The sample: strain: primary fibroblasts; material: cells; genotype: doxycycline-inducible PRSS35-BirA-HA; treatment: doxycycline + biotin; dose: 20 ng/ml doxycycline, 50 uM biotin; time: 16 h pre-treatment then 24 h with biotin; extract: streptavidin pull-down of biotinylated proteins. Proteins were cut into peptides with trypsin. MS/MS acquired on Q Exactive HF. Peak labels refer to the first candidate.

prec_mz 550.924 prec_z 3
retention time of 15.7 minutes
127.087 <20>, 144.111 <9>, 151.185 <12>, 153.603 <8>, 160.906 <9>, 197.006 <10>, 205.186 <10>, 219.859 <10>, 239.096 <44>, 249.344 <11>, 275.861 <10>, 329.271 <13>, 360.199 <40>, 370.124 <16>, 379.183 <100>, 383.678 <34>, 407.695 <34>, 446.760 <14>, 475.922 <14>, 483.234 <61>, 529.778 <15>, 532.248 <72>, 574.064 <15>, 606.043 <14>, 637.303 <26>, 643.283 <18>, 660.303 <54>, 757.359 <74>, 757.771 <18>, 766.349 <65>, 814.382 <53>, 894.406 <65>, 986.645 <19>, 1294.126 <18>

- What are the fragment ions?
  y7++ (379.183), y7 (757.359), y5 (532.248), b10 (894.406), b8 (766.349), b5 (483.234), y6 (660.303), y8 (814.382), y3 (360.199), b8++ (383.678), y8++ (407.695), b7 (637.303), a2 (127.087), y6-NH3 (643.283)

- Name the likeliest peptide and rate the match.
  GPRGDPGEAGPQGDQGR [firm, 99%]

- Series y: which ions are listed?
  y3, y5, y6, y7 and y8.

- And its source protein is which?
  Collagen alpha-1(VI) chain (COL6A1, P12109), residues 440 to 456.

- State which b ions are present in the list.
  b5, b7, b8 and b10.